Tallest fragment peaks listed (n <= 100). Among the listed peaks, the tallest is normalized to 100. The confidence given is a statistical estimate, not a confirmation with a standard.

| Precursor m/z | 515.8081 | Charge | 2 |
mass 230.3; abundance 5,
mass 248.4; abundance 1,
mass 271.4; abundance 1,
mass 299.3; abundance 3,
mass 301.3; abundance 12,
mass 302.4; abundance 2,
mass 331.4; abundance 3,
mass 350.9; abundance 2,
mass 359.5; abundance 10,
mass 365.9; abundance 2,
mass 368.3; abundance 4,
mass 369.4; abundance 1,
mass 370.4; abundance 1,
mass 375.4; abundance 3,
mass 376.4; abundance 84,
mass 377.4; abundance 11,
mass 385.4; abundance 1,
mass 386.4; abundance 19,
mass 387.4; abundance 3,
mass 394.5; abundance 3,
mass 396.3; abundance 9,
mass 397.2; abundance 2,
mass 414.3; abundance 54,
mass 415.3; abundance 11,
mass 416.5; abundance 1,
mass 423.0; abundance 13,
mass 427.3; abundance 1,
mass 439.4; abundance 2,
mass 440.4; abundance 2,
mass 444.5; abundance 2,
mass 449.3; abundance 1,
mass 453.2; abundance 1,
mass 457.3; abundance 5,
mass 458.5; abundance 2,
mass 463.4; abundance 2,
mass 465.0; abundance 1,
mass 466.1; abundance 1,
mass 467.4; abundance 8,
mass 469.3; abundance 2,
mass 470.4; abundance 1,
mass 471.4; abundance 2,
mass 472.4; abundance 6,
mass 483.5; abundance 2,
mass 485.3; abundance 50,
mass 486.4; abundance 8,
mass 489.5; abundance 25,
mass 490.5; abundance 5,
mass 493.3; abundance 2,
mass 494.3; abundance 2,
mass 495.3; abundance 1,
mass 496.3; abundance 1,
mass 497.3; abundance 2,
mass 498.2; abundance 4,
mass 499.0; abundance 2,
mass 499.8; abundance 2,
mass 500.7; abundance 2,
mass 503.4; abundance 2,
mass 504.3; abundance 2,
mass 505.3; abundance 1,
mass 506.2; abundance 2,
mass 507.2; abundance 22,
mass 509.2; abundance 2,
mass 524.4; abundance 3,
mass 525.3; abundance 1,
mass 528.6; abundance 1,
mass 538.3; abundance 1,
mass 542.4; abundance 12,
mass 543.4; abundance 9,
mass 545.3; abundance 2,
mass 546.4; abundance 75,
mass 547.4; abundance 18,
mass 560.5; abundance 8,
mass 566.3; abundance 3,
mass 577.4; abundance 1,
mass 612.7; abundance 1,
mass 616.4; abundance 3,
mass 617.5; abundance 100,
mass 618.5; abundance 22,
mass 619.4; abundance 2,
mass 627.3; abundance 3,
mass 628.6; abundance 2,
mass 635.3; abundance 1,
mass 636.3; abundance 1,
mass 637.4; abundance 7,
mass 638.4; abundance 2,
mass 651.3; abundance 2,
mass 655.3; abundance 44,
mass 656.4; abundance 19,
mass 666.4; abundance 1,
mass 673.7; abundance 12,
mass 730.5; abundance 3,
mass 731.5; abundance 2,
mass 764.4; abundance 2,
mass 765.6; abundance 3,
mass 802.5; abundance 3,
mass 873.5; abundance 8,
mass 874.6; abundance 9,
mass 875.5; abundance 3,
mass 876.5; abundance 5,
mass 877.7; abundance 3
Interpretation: DAGGIAGLK[+229.1629] (0.99)
Molecular formula: C42[13C]4H80N11[15N]O14 | Monoisotopic mass: 1029.6021 Da | Mass error: -0.5 ppm | Backbone bonds with an ion: 6 of 8 | Source protein: Amino acid transporter heavy chain SLC3A2 (Slc3a2, P10852) | Taxon: Mus musculus
Annotation: 617.5 = y4, 376.4 = y1, 546.4 = y3, 414.3 = b5, 485.3 = b6, 655.3 = b8, 489.5 = y2, 618.5 = y4 isotope, 507.2 = p-H2O++, 656.4 = b8 isotope, 547.4 = y3 isotope, 423.0 = y7++, 542.4 = b7, 301.3 = b4, 377.4 = y1 isotope, 415.3 = b5 isotope, 396.3 = b5-H2O, 486.4 = b6 isotope, 467.4 = b6-H2O, 637.4 = b8-H2O, 472.4 = y2-NH3, 490.5 = y2 isotope, 730.5 = y5, 524.4 = b7-H2O, 638.4 = b8-H2O isotope, 397.2 = b5-H2O isotope, 731.5 = y5 isotope, 525.3 = b7-H2O isotope

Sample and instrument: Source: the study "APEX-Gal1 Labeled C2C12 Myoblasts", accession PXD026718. Biological source: Mus musculus. Lysate methanol-precipitated, dissolved in urea, reduced with TCEP, alkylated with iodoacetamide, biotinylated proteins enriched on streptavidin beads, trypsin digested, TMT labeled and pooled; EASY PepMap RSLC C18 nanoLC on Orbitrap Fusion Tribrid. The sample: strain: C2C12; material: myoblast cells; treatment: APEX-galectin-1 proximity labeling; extract: streptavidin enrichment of biotinylated proteins. Protease: trypsin. The fragmentation method was CID, and the measurements were made on Orbitrap Fusion. Fragment tolerance: 0.5 m/z.